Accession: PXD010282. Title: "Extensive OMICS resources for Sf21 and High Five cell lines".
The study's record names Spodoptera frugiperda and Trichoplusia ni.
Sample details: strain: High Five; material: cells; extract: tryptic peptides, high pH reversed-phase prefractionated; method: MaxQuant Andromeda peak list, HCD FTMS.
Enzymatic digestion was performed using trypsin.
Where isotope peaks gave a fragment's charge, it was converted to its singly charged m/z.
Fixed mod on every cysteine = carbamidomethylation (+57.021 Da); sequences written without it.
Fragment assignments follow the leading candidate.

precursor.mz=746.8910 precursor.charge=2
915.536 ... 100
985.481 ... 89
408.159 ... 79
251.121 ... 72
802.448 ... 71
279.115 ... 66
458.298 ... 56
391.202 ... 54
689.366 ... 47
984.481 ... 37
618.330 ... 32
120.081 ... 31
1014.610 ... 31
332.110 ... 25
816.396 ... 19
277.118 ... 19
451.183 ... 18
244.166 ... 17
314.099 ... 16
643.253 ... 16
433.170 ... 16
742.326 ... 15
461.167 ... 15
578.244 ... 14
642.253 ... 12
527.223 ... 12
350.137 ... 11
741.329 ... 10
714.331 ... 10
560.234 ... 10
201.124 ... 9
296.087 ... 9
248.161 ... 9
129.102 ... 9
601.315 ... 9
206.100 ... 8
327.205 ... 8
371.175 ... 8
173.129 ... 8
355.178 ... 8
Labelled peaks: 248.161 (y2); 458.298 (y4); 618.330 (y5); 689.366 (y6); 802.448 (y7); 915.536 (y8); 1014.610 (y9); 332.110 (b3); 578.244 (b5); 129.102 (y1-H2O); 314.099 (b3-H2O); 461.167 (b4-H2O); 560.234 (b5-H2O); 350.137 (int. SDF); 371.175 (int. CPL); 120.081 (imm(F))
Shortlist: {"ESDFVILACPLTK": 0.99}
Mods: only the fixed ones; Theoretical neutral mass: 1491.7643 Da; Error: +2.1 ppm; Bond coverage: 8 of 12; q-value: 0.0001; Organism: Trichoplusia ni